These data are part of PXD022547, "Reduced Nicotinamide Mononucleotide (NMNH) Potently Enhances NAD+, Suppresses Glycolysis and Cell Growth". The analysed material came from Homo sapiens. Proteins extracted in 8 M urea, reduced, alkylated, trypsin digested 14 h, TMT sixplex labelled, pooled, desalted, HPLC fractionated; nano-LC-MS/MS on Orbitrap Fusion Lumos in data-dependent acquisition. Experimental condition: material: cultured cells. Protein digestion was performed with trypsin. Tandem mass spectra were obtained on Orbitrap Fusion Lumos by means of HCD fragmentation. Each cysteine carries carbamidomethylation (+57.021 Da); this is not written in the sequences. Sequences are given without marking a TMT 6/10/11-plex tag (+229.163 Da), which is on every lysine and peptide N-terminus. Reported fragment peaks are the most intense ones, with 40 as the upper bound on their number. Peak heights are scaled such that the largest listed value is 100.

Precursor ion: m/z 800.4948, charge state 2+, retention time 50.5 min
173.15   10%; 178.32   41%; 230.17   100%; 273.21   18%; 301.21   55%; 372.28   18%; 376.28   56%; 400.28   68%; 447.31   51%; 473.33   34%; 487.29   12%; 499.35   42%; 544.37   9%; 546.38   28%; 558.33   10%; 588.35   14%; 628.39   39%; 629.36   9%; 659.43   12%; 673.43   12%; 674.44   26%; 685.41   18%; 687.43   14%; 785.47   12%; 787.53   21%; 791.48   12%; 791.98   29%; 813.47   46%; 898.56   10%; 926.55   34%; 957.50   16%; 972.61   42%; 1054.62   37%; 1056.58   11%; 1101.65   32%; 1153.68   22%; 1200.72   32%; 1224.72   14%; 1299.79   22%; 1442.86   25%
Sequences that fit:
#1 AVVEGQLQVAK (secure)
Modifications: only the fixed ones; Elemental formula: C66[13C]8H128N16[15N]2O20; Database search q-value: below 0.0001; Order not fixed by the main ion series: none
Annotated peaks:
230.17	intact tag
273.21	a1
301.21	b1
372.28	a2
376.28	y1
400.28	b2
447.31	y2
499.35	b3
546.38	y3
628.39	b4
674.44	y4
685.41	b5
785.47	a6
787.53	y5
791.98	precursor-NH3(2+)
813.47	b6
898.56	y6-NH3
926.55	b7
972.61	y7
1054.62	b8
1101.65	y8
1153.68	b9
1200.72	y9
1224.72	b10
1299.79	y10
Probably mixed in: WAAAQAEVAPK [z=2] - y2 473.33, b2 487.29, y3 544.37, b3 558.33, b4 629.36, b7 957.50, b8 1056.58